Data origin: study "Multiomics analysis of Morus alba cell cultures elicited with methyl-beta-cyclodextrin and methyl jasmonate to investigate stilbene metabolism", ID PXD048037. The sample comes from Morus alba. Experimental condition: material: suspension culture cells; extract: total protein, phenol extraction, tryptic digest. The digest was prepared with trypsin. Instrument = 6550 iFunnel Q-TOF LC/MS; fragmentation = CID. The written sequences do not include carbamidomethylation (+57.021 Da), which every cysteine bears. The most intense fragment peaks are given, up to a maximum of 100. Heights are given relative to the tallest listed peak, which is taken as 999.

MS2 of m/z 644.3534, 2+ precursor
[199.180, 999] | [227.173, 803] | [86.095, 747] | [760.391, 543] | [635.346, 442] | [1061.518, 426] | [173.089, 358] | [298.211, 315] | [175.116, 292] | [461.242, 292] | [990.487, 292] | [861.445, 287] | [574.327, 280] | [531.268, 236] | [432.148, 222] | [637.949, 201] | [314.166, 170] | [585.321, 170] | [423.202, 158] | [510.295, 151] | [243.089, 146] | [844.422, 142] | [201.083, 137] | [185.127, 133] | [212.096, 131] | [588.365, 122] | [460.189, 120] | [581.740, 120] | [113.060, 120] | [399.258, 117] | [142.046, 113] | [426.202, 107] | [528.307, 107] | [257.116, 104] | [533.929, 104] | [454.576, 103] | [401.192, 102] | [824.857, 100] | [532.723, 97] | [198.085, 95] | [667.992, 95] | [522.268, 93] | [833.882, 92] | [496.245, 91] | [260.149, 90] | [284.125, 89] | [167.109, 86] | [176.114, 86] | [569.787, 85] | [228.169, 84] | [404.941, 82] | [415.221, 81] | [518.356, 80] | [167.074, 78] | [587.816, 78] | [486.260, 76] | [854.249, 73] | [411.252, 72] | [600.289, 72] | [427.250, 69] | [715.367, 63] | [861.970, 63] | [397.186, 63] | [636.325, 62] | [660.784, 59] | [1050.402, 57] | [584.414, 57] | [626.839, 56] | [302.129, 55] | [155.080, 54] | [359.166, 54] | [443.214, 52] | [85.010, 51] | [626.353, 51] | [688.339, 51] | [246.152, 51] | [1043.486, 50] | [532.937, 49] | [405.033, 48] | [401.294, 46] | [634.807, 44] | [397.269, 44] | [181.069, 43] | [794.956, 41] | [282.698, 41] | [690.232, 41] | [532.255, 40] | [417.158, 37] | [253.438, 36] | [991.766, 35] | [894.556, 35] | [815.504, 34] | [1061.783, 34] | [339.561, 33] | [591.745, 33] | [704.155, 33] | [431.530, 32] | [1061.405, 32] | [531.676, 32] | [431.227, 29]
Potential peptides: no reliable match